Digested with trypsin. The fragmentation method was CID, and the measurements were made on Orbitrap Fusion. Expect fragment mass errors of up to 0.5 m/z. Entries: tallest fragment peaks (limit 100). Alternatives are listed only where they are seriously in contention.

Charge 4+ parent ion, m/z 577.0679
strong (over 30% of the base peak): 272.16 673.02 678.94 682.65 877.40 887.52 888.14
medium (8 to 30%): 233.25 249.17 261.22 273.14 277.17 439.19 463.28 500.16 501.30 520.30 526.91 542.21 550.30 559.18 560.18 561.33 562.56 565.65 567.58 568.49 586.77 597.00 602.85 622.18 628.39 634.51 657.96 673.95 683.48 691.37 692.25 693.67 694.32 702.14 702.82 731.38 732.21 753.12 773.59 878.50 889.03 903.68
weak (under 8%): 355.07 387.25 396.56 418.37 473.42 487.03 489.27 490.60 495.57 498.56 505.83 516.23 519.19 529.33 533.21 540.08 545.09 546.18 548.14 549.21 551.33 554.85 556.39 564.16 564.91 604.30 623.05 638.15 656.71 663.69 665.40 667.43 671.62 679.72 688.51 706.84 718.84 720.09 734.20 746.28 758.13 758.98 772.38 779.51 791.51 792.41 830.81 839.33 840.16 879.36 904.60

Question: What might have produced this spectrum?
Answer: LFTEGSEVKKGQPLYQIDPR (secure, 99%)

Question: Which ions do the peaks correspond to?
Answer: y2 (272.16), y18 3+ (682.65), b18 3+ (678.94), y4 (500.16), y11 3+ (439.19), b16 2+ (903.68), y5 (628.39), a2 (233.25), b2 (261.22), b10 2+ or b15 3+ (560.18), y11 2+ (657.96), y4 iso1 (501.30), y6 (791.51), b5 (548.14), y3 (387.25)